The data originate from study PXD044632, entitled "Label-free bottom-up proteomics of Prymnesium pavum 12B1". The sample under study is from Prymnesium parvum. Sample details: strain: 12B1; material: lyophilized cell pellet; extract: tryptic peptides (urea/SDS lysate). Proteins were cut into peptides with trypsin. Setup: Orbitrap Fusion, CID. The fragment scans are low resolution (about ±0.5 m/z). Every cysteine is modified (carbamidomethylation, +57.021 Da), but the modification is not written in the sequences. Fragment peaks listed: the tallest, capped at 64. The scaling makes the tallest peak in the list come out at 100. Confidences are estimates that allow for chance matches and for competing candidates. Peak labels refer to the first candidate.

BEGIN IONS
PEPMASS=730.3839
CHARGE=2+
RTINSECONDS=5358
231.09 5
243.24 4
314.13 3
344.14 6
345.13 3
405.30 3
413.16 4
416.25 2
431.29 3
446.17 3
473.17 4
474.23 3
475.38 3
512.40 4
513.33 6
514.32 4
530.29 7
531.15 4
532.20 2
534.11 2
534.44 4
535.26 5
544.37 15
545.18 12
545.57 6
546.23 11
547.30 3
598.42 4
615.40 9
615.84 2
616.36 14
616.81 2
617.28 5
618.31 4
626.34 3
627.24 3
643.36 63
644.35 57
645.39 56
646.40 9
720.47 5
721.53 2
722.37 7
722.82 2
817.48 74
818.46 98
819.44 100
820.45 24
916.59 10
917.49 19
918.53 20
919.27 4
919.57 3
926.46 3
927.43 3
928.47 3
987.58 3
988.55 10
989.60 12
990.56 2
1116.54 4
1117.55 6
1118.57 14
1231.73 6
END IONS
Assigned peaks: 405.30 = y3 +MVR, 534.44 = y4 +E, 720.47 = y6 +SV, 817.48 = y7 +P, 916.59 = y8 +V, 987.58 = y9 +A, 1116.54 = y10 +E, 231.09 = b2 +MV, 344.14 = b3 +I, 473.17 = b4 +E, 544.37 = b5 +A, 643.36 = b6 +V, 926.46 = b9 +PSV, 616.36 = y5-NH3
Ranked matches:
* MVIEAVPSVEMVR [near certain]
Modified residues: none
Theoretical neutral mass: 1458.7575 Da
Error: -2.9 ppm
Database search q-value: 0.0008
Organism: Prymnesium parvum
Neutral mass: 1458.753 Da